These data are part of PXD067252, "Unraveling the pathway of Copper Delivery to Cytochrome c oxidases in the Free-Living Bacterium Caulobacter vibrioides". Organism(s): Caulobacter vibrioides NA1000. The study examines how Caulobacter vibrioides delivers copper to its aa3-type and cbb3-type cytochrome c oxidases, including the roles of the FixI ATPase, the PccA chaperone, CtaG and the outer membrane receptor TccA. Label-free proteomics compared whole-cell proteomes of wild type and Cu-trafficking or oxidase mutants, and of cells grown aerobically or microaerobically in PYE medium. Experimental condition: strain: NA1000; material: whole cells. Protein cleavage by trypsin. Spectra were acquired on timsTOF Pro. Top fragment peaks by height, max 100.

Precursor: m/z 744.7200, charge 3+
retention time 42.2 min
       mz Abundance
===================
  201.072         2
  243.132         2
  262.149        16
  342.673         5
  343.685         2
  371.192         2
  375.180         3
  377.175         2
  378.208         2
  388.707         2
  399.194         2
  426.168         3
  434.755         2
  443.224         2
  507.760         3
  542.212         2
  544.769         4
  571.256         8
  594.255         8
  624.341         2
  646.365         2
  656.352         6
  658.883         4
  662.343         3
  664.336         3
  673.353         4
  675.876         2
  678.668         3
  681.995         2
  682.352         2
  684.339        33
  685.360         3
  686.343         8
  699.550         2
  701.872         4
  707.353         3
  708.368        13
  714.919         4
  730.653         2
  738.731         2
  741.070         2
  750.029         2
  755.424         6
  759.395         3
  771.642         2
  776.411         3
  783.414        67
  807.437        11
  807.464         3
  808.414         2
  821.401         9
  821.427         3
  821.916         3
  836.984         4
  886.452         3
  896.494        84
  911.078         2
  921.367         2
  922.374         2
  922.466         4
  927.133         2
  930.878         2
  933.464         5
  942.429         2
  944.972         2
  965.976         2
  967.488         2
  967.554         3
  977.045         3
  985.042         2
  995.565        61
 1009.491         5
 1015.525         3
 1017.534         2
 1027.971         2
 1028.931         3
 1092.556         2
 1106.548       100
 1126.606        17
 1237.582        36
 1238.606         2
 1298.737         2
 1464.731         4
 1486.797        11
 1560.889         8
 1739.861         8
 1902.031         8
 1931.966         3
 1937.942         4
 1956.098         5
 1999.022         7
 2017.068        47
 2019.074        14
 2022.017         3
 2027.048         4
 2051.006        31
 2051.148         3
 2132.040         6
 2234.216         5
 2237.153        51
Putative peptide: RNGDQIVLVMPSDVTFAVDR
Probability: 99%
Modifications: none
Chemical formula: C96H158N28O31S
Precursor error: +0.6 ppm
Bond coverage: 10 of 19
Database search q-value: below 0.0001
From protein: Outer membrane protein (CCNA_00201, A0A0H3C5D4)
Residues: 106-125
Measured neutral mass: 2231.138 Da
Order not shown by the fragments: R1-Q5, T15-R20
What each peak is:
* 1106.548 = y10
* 896.494 = b8
* 783.414 = b7
* 995.565 = b9
* 1237.582 = y11
* 684.339 = b6
* 1126.606 = b10
* 708.368 = y6
* 807.437 = y7
* 571.256 = b5
* 656.352 = a6
* 1009.491 = y9
* 342.673 = b6++
* 922.466 = y8
* 544.769 = y10-H2O++
* 426.168 = b4-NH3
* 443.224 = y4-NH3